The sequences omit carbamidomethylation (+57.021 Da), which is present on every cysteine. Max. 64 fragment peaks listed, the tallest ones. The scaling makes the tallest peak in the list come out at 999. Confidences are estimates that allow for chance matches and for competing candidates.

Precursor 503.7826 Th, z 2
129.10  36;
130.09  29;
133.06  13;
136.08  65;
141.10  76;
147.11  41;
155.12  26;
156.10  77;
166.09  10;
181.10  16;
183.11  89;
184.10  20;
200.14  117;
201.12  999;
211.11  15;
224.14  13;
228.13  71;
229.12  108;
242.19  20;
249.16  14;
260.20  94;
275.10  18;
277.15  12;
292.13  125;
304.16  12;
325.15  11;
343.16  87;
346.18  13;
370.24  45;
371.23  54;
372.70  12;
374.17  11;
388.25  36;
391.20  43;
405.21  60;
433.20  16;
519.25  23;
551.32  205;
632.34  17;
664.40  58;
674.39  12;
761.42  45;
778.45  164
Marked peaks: 147.11: y(1) | 260.20: y(2) | 388.25: y(3) | 551.32: y(4) | 664.40: y(5) | 778.45: y(6) | 229.12: b(2) | 343.16: b(3) | 129.10: y(1)-H2O | 130.09: y(1)-NH3 | 242.19: y(2)-H2O | 370.24: y(3)-H2O | 371.23: y(3)-NH3 | 761.42: y(6)-NH3 | 211.11: b(2)-H2O | 325.15: b(3)-H2O | 201.12: a(2) | 200.14: int(IN-CO) | 228.13: int(IN) | 249.16: int(IY-CO) | 277.15: int(IY) | 292.13: int(YQ) | 391.20: int(NIY) | 405.21: int(IYQ) | 519.25: int(NIYQ) | 136.08: Imm-Y
Candidate peptides:
* DINIYQLK: 99%
PTMs: none; Formula: C46H75N11O14; Intensity explained: 85%; Bonds covered: 6 of 7; Protein's organism: Homo sapiens; Observed mass: 1005.551 Da

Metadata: The sample derives from Homo sapiens. Peptide fragmentation: HCD.